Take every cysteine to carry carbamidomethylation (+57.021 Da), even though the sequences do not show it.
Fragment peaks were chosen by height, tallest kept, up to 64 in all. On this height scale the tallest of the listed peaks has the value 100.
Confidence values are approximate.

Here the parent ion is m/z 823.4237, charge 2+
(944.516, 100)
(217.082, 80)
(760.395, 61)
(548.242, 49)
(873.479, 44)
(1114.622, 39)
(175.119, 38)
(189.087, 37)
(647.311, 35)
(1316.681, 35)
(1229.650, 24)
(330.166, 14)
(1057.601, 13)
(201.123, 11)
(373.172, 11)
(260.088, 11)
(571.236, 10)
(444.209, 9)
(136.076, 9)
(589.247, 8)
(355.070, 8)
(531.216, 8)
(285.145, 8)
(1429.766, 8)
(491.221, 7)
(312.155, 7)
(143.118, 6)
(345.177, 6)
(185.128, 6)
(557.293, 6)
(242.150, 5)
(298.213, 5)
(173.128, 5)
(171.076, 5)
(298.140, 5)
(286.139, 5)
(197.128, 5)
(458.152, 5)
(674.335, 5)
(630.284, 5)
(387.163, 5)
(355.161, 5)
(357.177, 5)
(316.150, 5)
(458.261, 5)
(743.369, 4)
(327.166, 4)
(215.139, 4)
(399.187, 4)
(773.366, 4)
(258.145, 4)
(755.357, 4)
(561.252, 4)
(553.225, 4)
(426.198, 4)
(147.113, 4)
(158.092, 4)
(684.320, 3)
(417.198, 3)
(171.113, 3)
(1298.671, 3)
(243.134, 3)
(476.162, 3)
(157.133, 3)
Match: SELSDGIAILVGSNDR, 99%
PTMs: none
Chemical formula: C68H116N20O27
From protein: Tripartite motif-containing protein 55 (TRIM55, Q9BYV6)
Location: 170-185
Species: Homo sapiens
Neutral mass: 1644.833 Da
Residues whose order the peaks leave open: S1-E2, S13-D15
Fragment ions:
(944.516, 100) y9
(217.082, 80) b2
(760.395, 61) y7
(548.242, 49) y5
(873.479, 44) y8
(1114.622, 39) y11
(175.119, 38) y1
(189.087, 37) a2
(647.311, 35) y6
(1316.681, 35) y13
(1229.650, 24) y12
(330.166, 14) b3
(1057.601, 13) y10
(201.123, 11) LS internal
(373.172, 11) LSDG internal
(260.088, 11) SDG internal
(571.236, 10) b6-H2O
(444.209, 9) none
(136.076, 9) none
(589.247, 8) b6
(355.070, 8) none
(531.216, 8) y5-NH3
(285.145, 8) none
(1429.766, 8) y14
(491.221, 7) y4
(312.155, 7) b3-H2O
(143.118, 6) GI-CO internal
(345.177, 6) none
(185.128, 6) IA internal
(557.293, 6) none
(242.150, 5) GIA internal
(298.213, 5) IAI internal
(173.128, 5) LS-CO internal
(171.076, 5) none
(298.140, 5) LSD-H2O internal
(286.139, 5) DGI internal
(197.128, 5) none
(458.152, 5) none
(674.335, 5) none
(630.284, 5) y6-NH3
(387.163, 5) y3-NH3
(355.161, 5) none
(357.177, 5) DGIA internal
(316.150, 5) LSD internal
(458.261, 5) none
(743.369, 4) y7-NH3
(327.166, 4) none
(215.139, 4) EL-CO internal
(399.187, 4) b4-H2O
(773.366, 4) b8
(258.145, 4) none
(755.357, 4) b8-H2O
(561.252, 4) a6
(553.225, 4) none
(426.198, 4) none
(147.113, 4) none
(158.092, 4) y1-NH3
(684.320, 3) b7-H2O
(417.198, 3) b4
(171.113, 3) GI internal
(1298.671, 3) y13-H2O
(243.134, 3) EL internal
(476.162, 3) none
(157.133, 3) IA-CO internal

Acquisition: Species sampled: Homo sapiens. Sample conditions: clinical group: histologically normal; time: fetal; material: heart; extract: SDS-PAGE gel protein fractionation; method: gel fractionation, LTQ Orbitrap Velos; fraction: 13. Cleaved with trypsin. The data were collected using HCD fragmentation.